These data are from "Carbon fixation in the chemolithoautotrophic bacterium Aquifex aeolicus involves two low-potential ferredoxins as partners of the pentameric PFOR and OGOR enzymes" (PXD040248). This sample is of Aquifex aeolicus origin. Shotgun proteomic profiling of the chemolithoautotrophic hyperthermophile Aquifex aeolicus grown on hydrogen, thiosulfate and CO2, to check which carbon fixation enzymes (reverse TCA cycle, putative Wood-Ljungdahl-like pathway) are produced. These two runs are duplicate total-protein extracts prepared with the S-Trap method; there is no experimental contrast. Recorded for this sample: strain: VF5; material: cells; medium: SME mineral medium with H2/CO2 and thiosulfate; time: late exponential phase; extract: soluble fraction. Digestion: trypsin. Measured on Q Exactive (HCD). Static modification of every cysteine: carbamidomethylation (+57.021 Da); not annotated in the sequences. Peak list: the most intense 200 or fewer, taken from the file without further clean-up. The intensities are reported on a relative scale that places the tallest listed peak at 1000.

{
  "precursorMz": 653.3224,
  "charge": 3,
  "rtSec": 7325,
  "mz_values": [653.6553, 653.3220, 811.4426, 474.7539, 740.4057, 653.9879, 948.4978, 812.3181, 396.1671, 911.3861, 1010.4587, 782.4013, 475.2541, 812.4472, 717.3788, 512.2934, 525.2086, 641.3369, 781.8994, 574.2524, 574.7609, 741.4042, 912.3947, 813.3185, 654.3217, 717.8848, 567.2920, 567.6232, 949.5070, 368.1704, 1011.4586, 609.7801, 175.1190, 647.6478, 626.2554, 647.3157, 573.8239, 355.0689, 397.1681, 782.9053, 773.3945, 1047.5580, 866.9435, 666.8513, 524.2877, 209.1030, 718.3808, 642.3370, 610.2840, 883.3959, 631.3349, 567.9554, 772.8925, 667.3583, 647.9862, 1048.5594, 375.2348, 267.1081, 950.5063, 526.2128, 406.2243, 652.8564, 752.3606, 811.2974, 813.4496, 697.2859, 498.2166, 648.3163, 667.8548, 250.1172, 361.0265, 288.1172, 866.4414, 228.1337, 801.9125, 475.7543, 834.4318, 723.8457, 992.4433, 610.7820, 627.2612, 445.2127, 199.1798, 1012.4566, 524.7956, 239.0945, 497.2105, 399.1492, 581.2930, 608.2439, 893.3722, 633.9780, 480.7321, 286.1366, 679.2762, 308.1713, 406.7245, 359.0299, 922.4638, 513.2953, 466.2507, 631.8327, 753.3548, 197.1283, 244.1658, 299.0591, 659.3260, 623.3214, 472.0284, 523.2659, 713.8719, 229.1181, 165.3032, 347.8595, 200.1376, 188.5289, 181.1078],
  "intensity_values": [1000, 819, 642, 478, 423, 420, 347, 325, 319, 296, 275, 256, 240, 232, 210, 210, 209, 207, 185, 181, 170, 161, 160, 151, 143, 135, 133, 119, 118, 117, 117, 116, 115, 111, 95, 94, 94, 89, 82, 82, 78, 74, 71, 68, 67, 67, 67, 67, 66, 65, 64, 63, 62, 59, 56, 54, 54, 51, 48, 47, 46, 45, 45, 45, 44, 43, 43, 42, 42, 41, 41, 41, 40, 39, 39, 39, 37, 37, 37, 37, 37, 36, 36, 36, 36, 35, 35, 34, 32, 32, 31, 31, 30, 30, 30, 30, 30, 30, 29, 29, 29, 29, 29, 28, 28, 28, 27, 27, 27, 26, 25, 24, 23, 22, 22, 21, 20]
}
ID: [-17.0265]-QFHETADVVHAVEHSLR 0.99
Modified residues: cyclisation to pyroglutamate on the N-terminus
Formula: C86H128N26O27
Error: +0.6 ppm
Matched intensity: 87%
Backbone bonds with an ion: 14 of 16
Source protein: Malonyl CoA-acyl carrier protein transacylase (fabD, O67041)
Residues: 38-54
Precursor neutral mass: 1956.945 Da
Marked peaks: 175.1190 (y1), 375.2348 (y3), 512.2934 (y4), 641.3369 (y5), 740.4057 (y6), 811.4426 (y7), 406.2243 (y7(2+)), 948.4978 (y8), 474.7539 (y8(2+)), 1047.5580 (y9), 524.2877 (y9(2+)), 573.8239 (y10(2+)), 631.3349 (y11(2+)), 666.8513 (y12(2+)), 717.3788 (y13(2+)), 781.8994 (y14(2+)), 567.2920 (y15(3+)), 396.1671 (b3), 525.2086 (b4), 626.2554 (b5), 697.2859 (b6), 812.3181 (b7), 911.3861 (b8), 1010.4587 (b9), 609.7801 (b11(2+)), 623.3214 (y5-H2O), 772.8925 (y14-H2O(2+)), 773.3945 (y14-NH3(2+)), 608.2439 (b5-H2O), 679.2762 (b6-H2O), 893.3722 (b8-H2O), 992.4433 (b9-H2O), 368.1704 (a3), 497.2105 (a4), 883.3959 (a8), 647.3157 (parent-H2O(3+)), 653.3220 (parent(3+)), 181.1078 (int HA-CO), 209.1030 (int HA), 229.1181 (int VE), 267.1081 (int HE), 288.1172 (int TAD), 308.1713 (int VHA), 397.1681 (b3 isotope), 406.7245 (y7(2+) isotope), 475.2541 (y8(2+) isotope), 475.7543 (y8(2+) 2nd isotope), 513.2953 (y4 isotope), 526.2128 (b4 isotope), 567.6232 (y15(3+) isotope), 567.9554 (y15(3+) 2nd isotope), 610.2840 (b11(2+) isotope), 610.7820 (b11(2+) 2nd isotope), 627.2612 (b5 isotope), 631.8327 (y11(2+) isotope), 642.3370 (y5 isotope), 647.6478 (parent-H2O(3+) isotope), 647.9862 (parent-H2O(3+) 2nd isotope), 648.3163 (parent-H2O(3+) 3rd isotope), 653.6553 (parent(3+) isotope), 653.9879 (parent(3+) 2nd isotope), 654.3217 (parent(3+) 3rd isotope), 667.3583 (y12(2+) isotope), 667.8548 (y12(2+) 2nd isotope), 717.8848 (y13(2+) isotope), 718.3808 (y13(2+) 2nd isotope), 741.4042 (y6 isotope), 782.4013 (y14(2+) isotope), 782.9053 (y14(2+) 2nd isotope), 812.4472 (y7 isotope), 813.3185 (b7 isotope), 813.4496 (y7 2nd isotope), 912.3947 (b8 isotope), 949.5070 (y8 isotope), 950.5063 (y8 2nd isotope), 1011.4586 (b9 isotope), 1012.4566 (b9 2nd isotope), 1048.5594 (y9 isotope)